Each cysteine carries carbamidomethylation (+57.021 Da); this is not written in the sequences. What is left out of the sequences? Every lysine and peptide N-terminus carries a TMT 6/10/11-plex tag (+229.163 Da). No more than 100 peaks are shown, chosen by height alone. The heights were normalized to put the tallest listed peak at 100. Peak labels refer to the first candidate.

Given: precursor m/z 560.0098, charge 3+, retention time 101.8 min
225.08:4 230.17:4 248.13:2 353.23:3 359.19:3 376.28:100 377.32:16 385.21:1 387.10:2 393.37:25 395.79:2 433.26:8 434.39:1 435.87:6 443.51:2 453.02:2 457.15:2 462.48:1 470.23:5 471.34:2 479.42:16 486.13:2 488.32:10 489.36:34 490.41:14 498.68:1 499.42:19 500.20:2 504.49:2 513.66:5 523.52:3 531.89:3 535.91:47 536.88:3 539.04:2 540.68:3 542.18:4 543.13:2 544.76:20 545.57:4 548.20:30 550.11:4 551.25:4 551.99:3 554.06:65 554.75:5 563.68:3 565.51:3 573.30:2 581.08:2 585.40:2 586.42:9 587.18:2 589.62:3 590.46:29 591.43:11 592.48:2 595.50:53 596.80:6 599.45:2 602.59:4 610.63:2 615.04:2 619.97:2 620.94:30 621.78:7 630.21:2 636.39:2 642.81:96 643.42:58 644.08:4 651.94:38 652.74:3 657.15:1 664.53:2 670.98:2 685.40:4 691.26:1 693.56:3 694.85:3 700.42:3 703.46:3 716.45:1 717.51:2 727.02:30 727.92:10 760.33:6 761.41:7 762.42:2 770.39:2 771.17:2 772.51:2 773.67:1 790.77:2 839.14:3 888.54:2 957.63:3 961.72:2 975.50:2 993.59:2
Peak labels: 376.28 [y1+], 489.36 [y2+], 590.46 [y3+], 703.46 [y4+], 700.42 [b5+], 488.32 [b8++], 544.76 [b9++], 595.50 [b10++], 651.94 [b11++], 479.42 [b8-H2O++], 535.91 [b9-H2O++], 586.42 [b10-H2O++], 642.81 [b11-H2O++], 554.06 [precursor-H2O+++], 377.32 [y1+ 13C], 490.41 [y2+ 13C], 591.43 [y3+ 13C]
Best candidate: QAAVTSTSLTIK, 0.99
Modified residues: only the fixed ones; Molecular formula: C68[13C]8H134N16[15N]2O23; Calculated mass: 1677.0078 Da; Precursor mass error: -0.2 ppm; Explained intensity: 57%; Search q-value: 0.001; Protein match: B-cell receptor CD22 (CD22, P20273); Species: Homo sapiens; Order not shown by the fragments: Q1-T5, S6-S8

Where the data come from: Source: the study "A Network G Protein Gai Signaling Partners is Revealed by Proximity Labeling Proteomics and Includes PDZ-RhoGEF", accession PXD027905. Sample organism: Homo sapiens. Enzyme: trypsin. The instrument in this experiment was Orbitrap Fusion; ions were fragmented by CID. Fragment m/z values are accurate only to about 0.5.